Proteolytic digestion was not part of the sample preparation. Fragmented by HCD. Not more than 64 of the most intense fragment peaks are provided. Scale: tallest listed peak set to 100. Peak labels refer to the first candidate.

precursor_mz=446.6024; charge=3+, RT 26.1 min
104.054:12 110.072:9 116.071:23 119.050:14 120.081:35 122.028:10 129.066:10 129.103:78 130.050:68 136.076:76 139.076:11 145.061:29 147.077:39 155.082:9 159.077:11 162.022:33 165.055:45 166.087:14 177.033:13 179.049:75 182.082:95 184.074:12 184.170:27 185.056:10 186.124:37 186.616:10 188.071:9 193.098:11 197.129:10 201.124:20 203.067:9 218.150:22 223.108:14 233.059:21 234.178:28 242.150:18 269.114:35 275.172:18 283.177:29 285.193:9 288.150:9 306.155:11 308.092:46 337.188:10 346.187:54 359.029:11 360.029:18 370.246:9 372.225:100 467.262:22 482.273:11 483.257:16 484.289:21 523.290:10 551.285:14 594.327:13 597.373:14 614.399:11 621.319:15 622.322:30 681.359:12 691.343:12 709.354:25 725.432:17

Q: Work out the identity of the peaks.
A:
ion	m/z
y2+ +KA	218.150
y3+ +G	275.172
y4+ +P	372.225
y4++	186.616
b3+ +KLQ	370.246
b4+ +N	484.289
b5+ +L	597.373
b6+ +Q	725.432
y2-NH3+	201.124
y5-NH3+	483.257
b4-NH3+	467.262

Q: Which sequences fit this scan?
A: {"KLQNLQLQPGKA": "99%"}

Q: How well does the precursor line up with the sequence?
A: Error +2.0 ppm vs. calculated m/z 446.6015.